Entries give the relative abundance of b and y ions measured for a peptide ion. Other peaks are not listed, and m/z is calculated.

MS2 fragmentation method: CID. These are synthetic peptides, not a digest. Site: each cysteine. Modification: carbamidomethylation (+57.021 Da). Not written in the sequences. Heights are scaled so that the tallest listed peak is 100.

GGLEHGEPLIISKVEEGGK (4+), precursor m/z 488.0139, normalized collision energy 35
147.11 1 <y1>
204.13 1 <y2>
228.13 1 <b3>
247.62 1 <b5^2>
249.47 1 <y7^3>
260.12 1 <y5^2>
261.16 2 <y3>
276.13 1 <b6^2>
278.48 1 <y8^3>
309.66 1 <y6^2>
316.18 5 <y9^3>
340.65 8 <b7^2>
353.87 16 <y10^3>
357.18 100 <b4>
373.71 4 <y7^2>
389.18 9 <b8^2>
390.20 4 <y4>
391.57 20 <y11^3>
417.22 21 <y8^2>
423.92 56 <y12^3>
444.58 1 <b13^3>
445.72 31 <b9^2>
466.93 2 <y13^3>
473.76 52 <y9^2>
494.24 1 <b5>
502.26 14 <b10^2>
519.24 1 <y5>
530.31 43 <y10^2>
551.26 2 <b6>
558.81 3 <b11^2>
574.64 18 <y16^3>
582.64 1 <b17^3>
601.65 1 <b18^3>
602.32 2 <b12^2>
612.34 33 <y17^3>
618.31 6 <y6>
631.34 4 <y18^3>
635.37 22 <y12^2>
666.37 1 <b13^2>
680.30 21 <b7>
699.90 1 <y13^2>
728.41 1 <y14^2>
746.40 1 <y7>
777.35 1 <b8>
780.43 1 <b15^2>
833.44 2 <y8>
861.46 1 <y16^2>
873.46 1 <b17^2>
890.44 9 <b9>
946.51 1 <y18^2>
946.52 1 <y9>
1003.52 1 <b10>
1116.60 1 <b11>
1203.64 1 <b12>

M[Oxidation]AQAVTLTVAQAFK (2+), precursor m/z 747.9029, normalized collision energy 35
219.08 3 <b2>
294.18 4 <y2>
347.14 17 <b3>
365.22 8 <y3>
418.18 18 <b4>
493.28 16 <y4>
517.24 29 <b5>
539.32 1 <y10^2>
564.31 26 <y5>
618.29 8 <b6>
638.87 5 <y12^2>
663.38 17 <y6>
674.39 1 <y13^2>
731.38 14 <b7>
764.43 37 <y7>
832.42 7 <b8>
877.51 26 <y8>
931.49 4 <b9>
978.56 100 <y9>
1002.53 10 <b10>
1077.63 35 <y10>
1130.59 5 <b11>
1148.67 30 <y11>
1201.62 5 <b12>
1276.73 9 <y12>
1347.76 1 <y13>
1348.69 7 <b13>

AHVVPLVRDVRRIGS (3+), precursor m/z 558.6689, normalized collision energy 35
163.07 1 <y2>
204.12 1 <b4^2>
209.10 16 <b2>
276.16 1 <y3>
294.68 1 <y5^2>
308.17 11 <b3>
309.19 2 <b6^2>
344.22 100 <y6^2>
401.73 2 <y7^2>
407.24 3 <b4>
432.26 2 <y4>
436.78 1 <b8^2>
479.78 1 <y8^2>
494.29 2 <b9^2>
504.29 1 <b5>
529.31 9 <y9^2>
585.86 1 <y10^2>
588.36 1 <y5>
617.38 2 <b6>
621.88 1 <b11^2>
634.38 14 <y11^2>
683.92 33 <y12^2>
687.43 3 <y6>
716.45 3 <b7>
733.45 72 <y13^2>
756.47 1 <b13^2>
802.45 2 <y7>
872.55 1 <b8>
958.55 1 <y8>
987.57 32 <b9>
1057.62 1 <y9>
1086.64 1 <b10>
1267.76 1 <y11>

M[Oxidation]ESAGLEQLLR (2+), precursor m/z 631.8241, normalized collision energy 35
277.09 35 <b2>
288.20 20 <y2>
364.12 17 <b3>
386.24 1 <y6^2>
401.29 17 <y3>
414.75 1 <y7^2>
435.15 11 <b4>
450.27 1 <y8^2>
492.18 5 <b5>
493.79 3 <y9^2>
529.35 32 <y4>
558.31 1 <y10^2>
605.26 19 <b6>
658.39 67 <y5>
734.30 13 <b7>
771.47 18 <y6>
828.49 100 <y7>
862.36 8 <b8>
899.53 60 <y8>
975.45 15 <b9>
986.56 82 <y9>
1088.53 20 <b10>
1115.61 4 <y10>

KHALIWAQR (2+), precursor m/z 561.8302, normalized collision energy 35
175.12 1 <y1>
266.16 2 <b2>
282.19 1 <b5^2>
303.18 1 <y2>
337.19 1 <y5^2>
337.20 1 <b3>
374.21 2 <y3>
375.23 1 <b6^2>
410.75 1 <b7^2>
429.25 1 <y7^2>
450.28 2 <b4>
497.78 100 <y8^2>
673.38 6 <y5>
749.45 1 <b6>
786.46 10 <y6>
820.48 1 <b7>
857.50 16 <y7>
948.54 1 <b8>
994.56 5 <y8>

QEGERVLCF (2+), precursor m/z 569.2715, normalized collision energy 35
166.09 9 <y1>
258.11 8 <b2>
300.64 1 <b5^2>
315.13 1 <b3>
326.12 100 <y2>
350.17 1 <b6^2>
406.72 6 <b7^2>
412.21 2 <y6^2>
439.20 20 <y3>
444.17 3 <b4>
486.73 76 <b8^2>
505.24 4 <y8^2>
538.27 8 <y4>
600.27 4 <b5>
694.37 10 <y5>
699.34 13 <b6>
812.43 38 <b7>
823.41 3 <y6>
880.43 27 <y7>
972.46 8 <b8>
1009.48 3 <y8>

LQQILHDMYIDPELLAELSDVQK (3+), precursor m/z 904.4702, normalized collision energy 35
345.20 1 <y6^2>
367.22 4 <b6^2>
370.21 1 <b3>
374.24 5 <y3>
424.73 1 <b7^2>
445.23 1 <y8^2>
483.29 1 <b4>
489.27 57 <y4>
490.26 7 <b8^2>
558.32 4 <y10^2>
571.79 7 <b9^2>
576.30 22 <y5>
596.38 3 <b5>
622.84 3 <y11^2>
628.33 3 <b10^2>
671.37 17 <y12^2>
689.38 15 <y6>
728.88 6 <y13^2>
733.44 5 <b6>
734.37 5 <b12^2>
785.42 10 <y14^2>
798.89 11 <b13^2>
818.43 21 <y7>
848.46 5 <b7>
855.43 20 <b14^2>
866.95 6 <y15^2>
889.46 33 <y8>
911.97 5 <b15^2>
932.47 3 <y16^2>
947.49 24 <b16^2>
979.50 2 <b8>
989.99 2 <y17^2>
1002.55 16 <y9>
1012.01 39 <b17^2>
1058.52 2 <y18^2>
1068.56 34 <b18^2>
1112.07 100 <b19^2>
1115.06 2 <y19^2>
1115.63 5 <y10>
1142.57 6 <b9>
1169.59 17 <b20^2>
1171.60 4 <y20^2>
1219.12 29 <b21^2>
1235.63 9 <y21^2>
1244.67 2 <y11>
1255.65 15 <b10>
1283.15 34 <b22^2>
1341.73 8 <y12>
1370.68 10 <b11>
1456.75 4 <y13>
1569.84 1 <y14>
1596.77 2 <b13>
1709.86 1 <b14>

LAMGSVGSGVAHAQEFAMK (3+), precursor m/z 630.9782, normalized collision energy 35
185.13 2 <b2>
316.17 1 <b3>
349.19 1 <y3>
373.19 1 <b4>
377.18 1 <y6^2>
460.22 2 <b5>
481.23 1 <y8^2>
496.26 1 <y4>
516.75 1 <y9^2>
559.29 5 <b6>
566.28 1 <y10^2>
569.79 41 <b13^2>
594.80 4 <y11^2>
625.30 1 <y5>
638.31 3 <y12^2>
666.82 44 <y13^2>
698.34 1 <b15^2>
703.34 1 <b8>
716.36 17 <y14^2>
753.36 1 <y6>
759.87 15 <y15^2>
760.37 15 <b9>
771.87 1 <b16^2>
788.38 53 <y16^2>
807.39 1 <b17^2>
824.40 1 <y7>
853.90 100 <y17^2>
859.43 1 <b10>
889.42 14 <y18^2>
930.47 1 <b11>
961.46 1 <y8>
1032.49 1 <y9>
1138.57 1 <b13>
1188.58 1 <y11>
1275.61 1 <y12>

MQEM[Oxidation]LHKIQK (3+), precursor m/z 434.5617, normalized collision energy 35
147.11 2 <y1>
258.68 2 <y4^2>
260.11 16 <b2>
275.17 1 <y2>
327.21 2 <y5^2>
383.75 2 <y6^2>
388.26 4 <y3>
389.15 3 <b3>
393.67 2 <b6^2>
457.27 6 <y7^2>
457.71 6 <b7^2>
514.26 9 <b8^2>
516.35 4 <y4>
521.79 100 <y8^2>
536.18 2 <b4>
578.29 34 <b9^2>
585.82 88 <y9^2>
649.27 1 <b5>
653.41 1 <y5>
766.49 1 <y6>
786.33 1 <b6>
913.53 1 <y7>
914.42 1 <b7>
1027.51 1 <b8>
1042.57 1 <y8>

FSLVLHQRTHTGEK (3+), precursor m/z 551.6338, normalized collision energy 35
167.09 1 <y3^2>
235.11 8 <b2>
276.16 1 <y2>
286.15 1 <y5^2>
333.18 1 <y3>
336.67 1 <y6^2>
348.19 3 <b3>
349.21 1 <b6^2>
413.23 1 <b7^2>
414.72 2 <y7^2>
434.22 3 <y4>
447.26 4 <b4>
478.75 14 <y8^2>
491.29 3 <b8^2>
547.28 1 <y9^2>
560.34 1 <b5>
571.28 2 <y5>
603.82 38 <y10^2>
610.34 2 <b10^2>
653.35 71 <y11^2>
660.86 1 <b11^2>
672.33 2 <y6>
689.37 3 <b12^2>
697.40 6 <b6>
709.90 100 <y12^2>
753.41 66 <y13^2>
753.89 66 <b13^2>
825.46 1 <b7>
828.43 1 <y7>
956.49 1 <y8>
981.56 1 <b8>
1082.61 1 <b9>
1093.55 1 <y9>
1206.63 1 <y10>
1219.67 1 <b10>
1377.74 1 <b12>

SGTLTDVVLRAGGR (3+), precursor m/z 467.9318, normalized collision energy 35
145.06 1 <b2>
145.08 1 <y3^2>
175.12 1 <y1>
232.14 1 <y2>
246.11 2 <b3>
258.65 1 <y5^2>
289.16 1 <y3>
315.20 1 <y6^2>
359.19 2 <b4>
360.20 1 <y4>
364.73 1 <y7^2>
414.26 100 <y8^2>
460.24 1 <b5>
471.78 2 <y9^2>
516.30 1 <y5>
521.80 1 <b10^2>
522.30 30 <y10^2>
557.32 1 <b11^2>
575.27 1 <b6>
578.84 14 <y11^2>
585.83 1 <b12^2>
614.34 1 <b13^2>
629.37 6 <y12^2>
629.38 6 <y6>
657.88 1 <y13^2>
674.34 1 <b7>
728.45 1 <y7>
773.40 1 <b8>
827.52 1 <y8>
886.49 1 <b9>

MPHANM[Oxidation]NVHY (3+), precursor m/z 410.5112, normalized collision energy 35
182.08 4 <y1>
219.10 1 <b4^2>
229.10 1 <b2>
266.63 1 <y4^2>
276.12 1 <b5^2>
319.14 5 <y2>
340.15 3 <y5^2>
349.64 4 <b6^2>
366.16 2 <b3>
397.17 3 <y6^2>
406.66 1 <b7^2>
418.21 2 <y3>
432.69 2 <y7^2>
437.20 1 <b4>
456.20 1 <b8^2>
501.22 4 <y8^2>
524.73 7 <b9^2>
532.25 11 <y4>
549.74 100 <y9^2>
679.29 1 <y5>
698.27 1 <b6>
793.33 1 <y6>
812.32 1 <b7>
864.37 1 <y7>
911.39 1 <b8>
1001.43 1 <y8>